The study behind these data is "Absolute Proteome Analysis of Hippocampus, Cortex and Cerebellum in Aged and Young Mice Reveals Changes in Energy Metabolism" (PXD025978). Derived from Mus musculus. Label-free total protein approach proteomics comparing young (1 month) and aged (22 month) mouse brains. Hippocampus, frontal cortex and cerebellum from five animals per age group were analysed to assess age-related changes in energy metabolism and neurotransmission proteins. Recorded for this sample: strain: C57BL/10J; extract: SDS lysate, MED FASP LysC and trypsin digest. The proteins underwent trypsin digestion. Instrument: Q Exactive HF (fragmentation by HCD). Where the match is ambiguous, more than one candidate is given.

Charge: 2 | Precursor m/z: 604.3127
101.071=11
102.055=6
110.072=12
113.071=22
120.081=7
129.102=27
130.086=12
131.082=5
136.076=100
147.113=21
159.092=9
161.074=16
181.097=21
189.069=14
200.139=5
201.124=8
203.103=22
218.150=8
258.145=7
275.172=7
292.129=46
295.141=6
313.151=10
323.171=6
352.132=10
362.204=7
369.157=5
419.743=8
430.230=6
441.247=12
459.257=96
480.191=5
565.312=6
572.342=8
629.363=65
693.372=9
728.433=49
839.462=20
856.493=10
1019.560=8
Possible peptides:
- GMYQVGLPSQK	99%
Mods: none
Elemental formula: C53H86N14O16S
Monoisotopic mass: 1206.6067 Da
Precursor mass error: +3.4 ppm
Matched intensity: 78%
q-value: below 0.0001
Precursor neutral mass: 1206.611 Da
Residues the ladder does not order: G1-M2
Peak assignments:
101.071=11 <immonium Q>
102.055=6 <?>
110.072=12 <?>
113.071=22 <?>
120.081=7 <?>
129.102=27 <y1-H2O>
130.086=12 <y1-NH3>
131.082=5 <?>
136.076=100 <immonium Y>
147.113=21 <y1>
159.092=9 <?>
161.074=16 <a2>
181.097=21 <?>
189.069=14 <b2>
200.139=5 <?>
201.124=8 <?>
203.103=22 <?>
218.150=8 <?>
258.145=7 <y2-NH3>
275.172=7 <y2>
292.129=46 <internal YQ>
295.141=6 <internal PSQ-H2O>
313.151=10 <internal PSQ>
323.171=6 <?>
352.132=10 <b3>
362.204=7 <y3>
369.157=5 <?>
419.743=8 <y8-H2O(2+)>
430.230=6 <?>
441.247=12 <y4-H2O>
459.257=96 <y4>
480.191=5 <b4>
565.312=6 <?>
572.342=8 <y5>
629.363=65 <y6>
693.372=9 <?>
728.433=49 <y7>
839.462=20 <y8-NH3>
856.493=10 <y8>
1019.560=8 <y9>